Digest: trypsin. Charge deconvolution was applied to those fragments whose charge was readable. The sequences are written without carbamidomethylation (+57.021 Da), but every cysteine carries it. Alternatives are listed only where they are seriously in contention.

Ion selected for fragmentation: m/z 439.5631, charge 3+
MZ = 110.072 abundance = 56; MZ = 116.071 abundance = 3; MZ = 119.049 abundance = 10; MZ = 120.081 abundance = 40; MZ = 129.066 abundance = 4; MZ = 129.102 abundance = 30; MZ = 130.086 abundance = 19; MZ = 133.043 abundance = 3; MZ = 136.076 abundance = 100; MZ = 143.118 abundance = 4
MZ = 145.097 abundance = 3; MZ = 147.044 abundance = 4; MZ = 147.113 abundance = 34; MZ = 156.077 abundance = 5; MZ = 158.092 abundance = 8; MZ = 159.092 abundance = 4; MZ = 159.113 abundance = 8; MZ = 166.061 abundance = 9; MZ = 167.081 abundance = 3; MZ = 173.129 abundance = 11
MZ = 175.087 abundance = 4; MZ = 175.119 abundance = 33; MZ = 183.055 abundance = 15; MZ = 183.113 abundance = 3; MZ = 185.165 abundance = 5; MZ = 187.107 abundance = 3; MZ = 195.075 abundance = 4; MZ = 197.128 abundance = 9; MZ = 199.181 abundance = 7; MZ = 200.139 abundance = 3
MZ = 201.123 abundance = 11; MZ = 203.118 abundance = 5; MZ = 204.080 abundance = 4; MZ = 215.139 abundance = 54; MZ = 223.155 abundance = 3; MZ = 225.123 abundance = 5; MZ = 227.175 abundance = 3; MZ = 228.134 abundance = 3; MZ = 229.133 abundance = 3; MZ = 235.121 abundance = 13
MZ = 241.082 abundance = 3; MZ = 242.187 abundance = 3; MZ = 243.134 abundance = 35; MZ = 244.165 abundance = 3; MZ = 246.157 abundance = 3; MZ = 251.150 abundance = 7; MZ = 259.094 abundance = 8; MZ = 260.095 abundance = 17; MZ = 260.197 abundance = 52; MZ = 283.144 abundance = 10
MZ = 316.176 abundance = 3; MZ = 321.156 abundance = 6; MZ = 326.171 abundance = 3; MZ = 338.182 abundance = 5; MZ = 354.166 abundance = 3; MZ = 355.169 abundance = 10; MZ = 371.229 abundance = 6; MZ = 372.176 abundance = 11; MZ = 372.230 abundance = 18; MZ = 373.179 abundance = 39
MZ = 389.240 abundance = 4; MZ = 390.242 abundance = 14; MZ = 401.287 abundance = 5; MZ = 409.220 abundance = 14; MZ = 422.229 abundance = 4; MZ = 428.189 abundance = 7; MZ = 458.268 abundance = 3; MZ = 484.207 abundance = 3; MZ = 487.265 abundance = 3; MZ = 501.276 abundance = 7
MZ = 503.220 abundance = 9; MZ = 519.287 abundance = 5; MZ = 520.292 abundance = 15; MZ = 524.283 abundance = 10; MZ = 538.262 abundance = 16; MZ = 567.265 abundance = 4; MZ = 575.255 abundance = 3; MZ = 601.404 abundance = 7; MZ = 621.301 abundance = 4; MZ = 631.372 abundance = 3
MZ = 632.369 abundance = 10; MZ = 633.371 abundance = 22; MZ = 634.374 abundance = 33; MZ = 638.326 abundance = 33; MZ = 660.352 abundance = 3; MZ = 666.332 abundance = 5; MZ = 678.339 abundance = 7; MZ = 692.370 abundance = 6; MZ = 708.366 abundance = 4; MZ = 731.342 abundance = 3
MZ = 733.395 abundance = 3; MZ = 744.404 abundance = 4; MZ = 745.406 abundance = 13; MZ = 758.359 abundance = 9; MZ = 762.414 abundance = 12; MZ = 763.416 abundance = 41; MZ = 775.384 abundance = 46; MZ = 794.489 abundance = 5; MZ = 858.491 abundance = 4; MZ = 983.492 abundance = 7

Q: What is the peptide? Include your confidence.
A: VPHFQGLEYAR - 0.99

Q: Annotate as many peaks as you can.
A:
110.072: Imm-H
120.081: Imm-F
136.076: Imm-Y
158.092: y1-NH3
175.119: y1
197.128: b2
229.133: y2-NH3
246.157: y2
316.176: b3-H2O
409.220: y3
538.262: y4
567.265: PHFQG internal
666.332: b6
708.366: y6
983.492: y8